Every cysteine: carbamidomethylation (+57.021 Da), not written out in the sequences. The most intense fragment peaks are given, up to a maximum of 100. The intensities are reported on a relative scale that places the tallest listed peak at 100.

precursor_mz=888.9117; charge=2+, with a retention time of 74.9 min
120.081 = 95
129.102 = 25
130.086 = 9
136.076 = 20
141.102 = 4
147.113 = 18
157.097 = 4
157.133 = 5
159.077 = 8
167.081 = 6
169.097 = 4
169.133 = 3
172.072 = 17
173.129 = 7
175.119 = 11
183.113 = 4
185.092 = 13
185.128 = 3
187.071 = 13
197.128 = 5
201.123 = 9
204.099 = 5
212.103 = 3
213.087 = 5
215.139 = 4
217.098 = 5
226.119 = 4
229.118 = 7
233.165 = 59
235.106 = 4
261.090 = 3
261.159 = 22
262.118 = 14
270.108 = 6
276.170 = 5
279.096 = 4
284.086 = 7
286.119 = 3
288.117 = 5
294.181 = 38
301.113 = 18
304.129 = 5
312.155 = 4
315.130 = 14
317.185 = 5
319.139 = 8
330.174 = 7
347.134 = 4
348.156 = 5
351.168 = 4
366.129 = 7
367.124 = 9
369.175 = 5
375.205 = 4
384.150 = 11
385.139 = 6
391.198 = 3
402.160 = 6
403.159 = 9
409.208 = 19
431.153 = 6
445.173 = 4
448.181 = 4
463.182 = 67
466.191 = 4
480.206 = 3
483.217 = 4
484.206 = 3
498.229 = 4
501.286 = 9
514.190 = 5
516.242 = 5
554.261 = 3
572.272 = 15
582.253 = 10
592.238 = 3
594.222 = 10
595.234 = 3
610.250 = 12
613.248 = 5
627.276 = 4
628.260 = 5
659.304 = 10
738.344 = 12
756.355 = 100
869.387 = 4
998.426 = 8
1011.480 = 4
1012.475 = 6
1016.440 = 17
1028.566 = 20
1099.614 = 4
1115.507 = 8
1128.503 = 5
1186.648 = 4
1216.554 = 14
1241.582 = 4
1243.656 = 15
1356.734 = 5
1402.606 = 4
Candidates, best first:
1) LFNGETVEMPSYDFK	0.99
Modifications: none; Elemental formula: C81H117N17O26S; Precursor mass error: +0.7 ppm; Share of listed intensity explained: 71%; Bond coverage: 11 of 14; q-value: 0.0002; Protein match: Phosphoribulokinase/uridine kinase family protein (TDE_2289, Q73KC9); Organism: Treponema denticola; Residues the ladder does not order: L1-F2, G4-E5, E8-M9
Fragment matches: 120.081 (F immonium), 129.102 (y1-H2O), 130.086 (y1-NH3), 136.076 (Y immonium), 147.113 (y1), 157.097 (int(PS-CO)), 159.077 (int(GE-CO)), 167.081 (int(PS-H2O)), 172.072 (int(NG)), 173.129 (int(TV-CO)), 183.113 (int(TV-H2O)), 185.092 (int(PS)), 187.071 (int(GE)), 201.123 (int(TV)), 229.118 (int(VE)), 233.165 (a2), 261.090 (int(EM)), 261.159 (b2), 262.118 (int(FN)), 270.108 (int(GET-H2O)), 276.170 (y2-H2O), 279.096 (int(YD)), 288.117 (int(GET)), 294.181 (y2), 301.113 (int(NGE)), 319.139 (int(FNG)), 348.156 (int(PSY)), 366.129 (int(SYD)), 375.205 (b3), 391.198 (y3-H2O), 402.160 (int(NGET)), 409.208 (y3), 445.173 (int(EMPS)), 448.181 (int(FNGE)), 463.182 (int(PSYD)), 554.261 (y4-H2O), 572.272 (y4), 610.250 (int(PSYDF)), 659.304 (y5), 738.344 (y6-H2O), 756.355 (y6), 869.387 (y7-H2O), 998.426 (y8-H2O), 1016.440 (y8), 1115.507 (y9), 1216.554 (y10), 1402.606 (y12)

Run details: Sample organism: Treponema denticola ATCC 35405. Conditions of this sample: strain: ATCC 35405. For digestion, trypsin was used. Source instrument: Q Exactive.